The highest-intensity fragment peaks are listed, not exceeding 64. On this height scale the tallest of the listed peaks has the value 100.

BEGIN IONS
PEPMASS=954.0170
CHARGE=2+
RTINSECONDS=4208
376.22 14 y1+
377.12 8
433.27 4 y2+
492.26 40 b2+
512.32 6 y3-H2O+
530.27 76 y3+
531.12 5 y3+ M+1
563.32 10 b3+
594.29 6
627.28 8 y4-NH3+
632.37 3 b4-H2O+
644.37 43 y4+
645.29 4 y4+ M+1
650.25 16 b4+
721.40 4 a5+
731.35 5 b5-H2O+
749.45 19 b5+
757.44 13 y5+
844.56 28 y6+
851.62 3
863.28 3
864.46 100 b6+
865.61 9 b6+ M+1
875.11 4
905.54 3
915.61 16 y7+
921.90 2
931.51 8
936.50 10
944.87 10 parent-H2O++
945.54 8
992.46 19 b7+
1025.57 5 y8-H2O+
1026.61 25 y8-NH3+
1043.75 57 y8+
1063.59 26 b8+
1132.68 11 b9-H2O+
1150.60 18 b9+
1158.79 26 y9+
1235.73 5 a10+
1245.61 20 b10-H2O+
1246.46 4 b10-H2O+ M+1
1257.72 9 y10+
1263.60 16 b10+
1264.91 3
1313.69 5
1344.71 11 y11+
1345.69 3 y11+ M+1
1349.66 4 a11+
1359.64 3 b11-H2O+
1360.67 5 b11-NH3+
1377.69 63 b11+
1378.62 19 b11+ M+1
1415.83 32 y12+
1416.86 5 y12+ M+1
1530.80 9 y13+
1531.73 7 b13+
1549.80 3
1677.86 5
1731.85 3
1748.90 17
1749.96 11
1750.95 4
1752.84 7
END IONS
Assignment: [+229.1629]-FDASVDQASINPGK[+229.1629]
Confidence: 0.99
Next best: none close
Modified residues: a TMT 6/10/11-plex tag on the N-terminus and a TMT 6/10/11-plex tag on K14
Calculated mass: 1906.0202 Da
Precursor mass error: -0.4 ppm
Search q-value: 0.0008
Observed mass: 1906.019 Da

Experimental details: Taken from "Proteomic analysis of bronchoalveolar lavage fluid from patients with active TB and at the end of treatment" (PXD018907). Species sampled: Homo sapiens. Sample details: material: bronchoalveolar lavage fluid supernatant; mixed groups: active TB pretreatment and end of treatment in one TMT set; extract: albumin and IgG depleted, C18 StageTip fractionated peptides; fraction: fraction 4. Protease: trypsin. Mass spectrometer Orbitrap Fusion Lumos, fragmentation CID. MS2 resolution: low (0.5 m/z tolerance).